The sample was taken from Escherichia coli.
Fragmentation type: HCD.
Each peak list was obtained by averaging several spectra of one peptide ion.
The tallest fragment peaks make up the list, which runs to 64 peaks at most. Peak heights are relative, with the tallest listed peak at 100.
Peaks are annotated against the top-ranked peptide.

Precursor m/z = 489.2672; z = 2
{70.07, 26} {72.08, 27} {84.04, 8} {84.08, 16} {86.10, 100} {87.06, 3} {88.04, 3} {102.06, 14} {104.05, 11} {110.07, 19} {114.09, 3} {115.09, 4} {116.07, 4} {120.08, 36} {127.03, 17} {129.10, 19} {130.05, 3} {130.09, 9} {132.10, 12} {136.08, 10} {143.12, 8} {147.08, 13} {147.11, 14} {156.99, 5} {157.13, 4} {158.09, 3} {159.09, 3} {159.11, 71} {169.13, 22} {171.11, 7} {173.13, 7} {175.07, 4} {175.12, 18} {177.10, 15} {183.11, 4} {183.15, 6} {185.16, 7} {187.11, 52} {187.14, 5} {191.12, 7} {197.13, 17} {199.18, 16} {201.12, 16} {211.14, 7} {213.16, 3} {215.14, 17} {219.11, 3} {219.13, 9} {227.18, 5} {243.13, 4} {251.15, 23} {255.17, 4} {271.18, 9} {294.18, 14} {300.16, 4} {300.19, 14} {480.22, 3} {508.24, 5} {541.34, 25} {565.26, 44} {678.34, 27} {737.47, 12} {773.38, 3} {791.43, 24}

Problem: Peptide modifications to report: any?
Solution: No, there is none to report.

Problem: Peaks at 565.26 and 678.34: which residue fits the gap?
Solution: The two peaks differ by 113.08; this matches leucine or isoleucine (L/I), residue mass 113.08.

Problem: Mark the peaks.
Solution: 175.12 = y1 +R | 508.24 = y4 +MMA | 565.26 = y5 +G | 678.34 = y6 +L | 791.43 = y7 +L | 187.11 = b2 +SV | 300.19 = b3 +L | 158.09 = y1-17 | 159.11 = a2 | 143.12 = int LG-28 | 171.11 = int LG | 185.16 = int VL-28 | 199.18 = int LL-28 | 213.16 = int VL | 227.18 = int LL | 72.08 = immonium V | 86.10 = immonium L/I | 104.05 = immonium M

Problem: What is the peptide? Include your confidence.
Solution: SVLLGMMAR - 99%

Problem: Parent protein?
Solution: Flagellum-specific ATP synthase (fliI, P52612), residues 189 to 197.